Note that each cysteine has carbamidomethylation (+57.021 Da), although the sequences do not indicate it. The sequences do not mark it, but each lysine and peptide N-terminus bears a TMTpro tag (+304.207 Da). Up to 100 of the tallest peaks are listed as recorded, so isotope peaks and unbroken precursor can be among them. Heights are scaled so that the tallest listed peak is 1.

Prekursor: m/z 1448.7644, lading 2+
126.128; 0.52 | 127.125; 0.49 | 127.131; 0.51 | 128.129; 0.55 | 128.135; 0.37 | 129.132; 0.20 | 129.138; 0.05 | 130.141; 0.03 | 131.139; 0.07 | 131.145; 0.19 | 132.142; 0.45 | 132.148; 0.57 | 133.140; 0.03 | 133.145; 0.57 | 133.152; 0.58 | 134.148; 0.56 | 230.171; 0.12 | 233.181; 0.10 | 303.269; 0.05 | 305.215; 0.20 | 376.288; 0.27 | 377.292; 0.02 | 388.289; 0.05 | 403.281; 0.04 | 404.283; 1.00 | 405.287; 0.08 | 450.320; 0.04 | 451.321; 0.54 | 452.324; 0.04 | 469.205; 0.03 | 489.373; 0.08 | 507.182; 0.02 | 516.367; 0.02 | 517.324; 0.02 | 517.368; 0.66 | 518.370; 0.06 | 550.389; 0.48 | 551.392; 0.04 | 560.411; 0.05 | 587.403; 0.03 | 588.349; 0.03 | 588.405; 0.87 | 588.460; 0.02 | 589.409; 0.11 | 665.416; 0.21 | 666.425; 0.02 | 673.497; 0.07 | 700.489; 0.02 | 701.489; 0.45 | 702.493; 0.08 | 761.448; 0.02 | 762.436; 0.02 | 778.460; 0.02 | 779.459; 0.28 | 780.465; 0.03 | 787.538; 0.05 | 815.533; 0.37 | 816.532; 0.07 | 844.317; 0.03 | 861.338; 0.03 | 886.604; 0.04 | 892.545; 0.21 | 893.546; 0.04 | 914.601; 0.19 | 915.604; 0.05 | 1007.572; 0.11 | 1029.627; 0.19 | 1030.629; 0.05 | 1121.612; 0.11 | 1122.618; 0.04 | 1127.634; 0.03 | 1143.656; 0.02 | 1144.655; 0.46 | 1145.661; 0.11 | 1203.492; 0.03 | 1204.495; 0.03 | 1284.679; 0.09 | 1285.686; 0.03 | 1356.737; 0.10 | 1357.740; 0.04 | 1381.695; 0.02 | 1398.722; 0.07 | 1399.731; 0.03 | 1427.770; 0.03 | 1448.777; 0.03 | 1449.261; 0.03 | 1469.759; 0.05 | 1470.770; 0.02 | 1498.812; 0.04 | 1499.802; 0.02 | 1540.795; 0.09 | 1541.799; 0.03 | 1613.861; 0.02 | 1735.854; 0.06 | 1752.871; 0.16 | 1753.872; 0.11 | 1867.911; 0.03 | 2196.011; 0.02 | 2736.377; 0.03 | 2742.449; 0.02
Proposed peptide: VIAINVDDPDAANYNDINDVK
Probability correct: 99%
Not ruled out: -
Modifications: only the fixed ones | Precursor error: +1.1 ppm | Explained intensity: 94% | Organism: Homo sapiens | Observed mass: 2895.514 Da | Order taken from the database: P9-D10
Marked peaks: b1 404.283, b3 588.405, b2 517.368, reporter ion 133.152, reporter ion 132.148, reporter ion 133.145, reporter ion 134.148, reporter ion 128.129, y1 451.321, reporter ion 126.128, reporter ion 127.131, reporter ion 127.125, y2 550.389, b8 1144.655, b4 701.489, reporter ion 132.142, reporter ion 128.135, b5 815.533, y4 779.459, a1 376.288, y5 892.545, y3 665.416, reporter ion 129.132, cleaved tag 305.215, b7 1029.627, b6 914.601, reporter ion 131.145, y13 1752.871, y13 M+1 1753.872, b8 M+1 1145.661, b3 M+1 589.409, y7 1121.612, y6 1007.572, b10 1356.737, y11 1540.795, y8 1284.679, b4 M+1 702.493, b1 M+1 405.287, a2 489.373, b5 M+1 816.532, reporter ion 131.139, y9 1398.722, a4 673.497, b2 M+1 518.370, y13-NH3 1735.854, reporter ion 129.138, y10 1469.759, a5 787.538, b6 M+1 915.604, a3 560.411, b7 M+1 1030.629, y1 M+1 452.324, b12 1498.812, y2 M+1 551.392, b10 M+1 1357.740, y5 M+1 893.546, y7 M+1 1122.618, a6 886.604, y9 M+1 1399.731, y11 M+1 1541.799, y4 M+1 780.465, reporter ion 130.141, reporter ion 133.140, y8 M+1 1285.686, b8-NH3 1127.634, y14 1867.911, b11 1427.770, PDAAN internal 469.205, y9-NH3 1381.695, NYND internal 507.182, y10 M+1 1470.770, y3 M+1 666.425, y4-H2O 761.448, a1 M+1 377.292, y4-NH3 762.436

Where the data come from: The biological source of the sample is Homo sapiens. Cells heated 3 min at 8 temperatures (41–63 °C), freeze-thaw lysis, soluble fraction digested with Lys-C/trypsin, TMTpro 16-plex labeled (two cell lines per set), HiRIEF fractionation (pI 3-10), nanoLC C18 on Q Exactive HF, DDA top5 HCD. Recorded for this sample: material: cells; health: childhood B cell precursor acute lymphoblastic leukemia; extract: soluble protein after heat treatment; fraction: 55. The proteins had been digested by trypsin. Instrument: Q Exactive HF, HCD.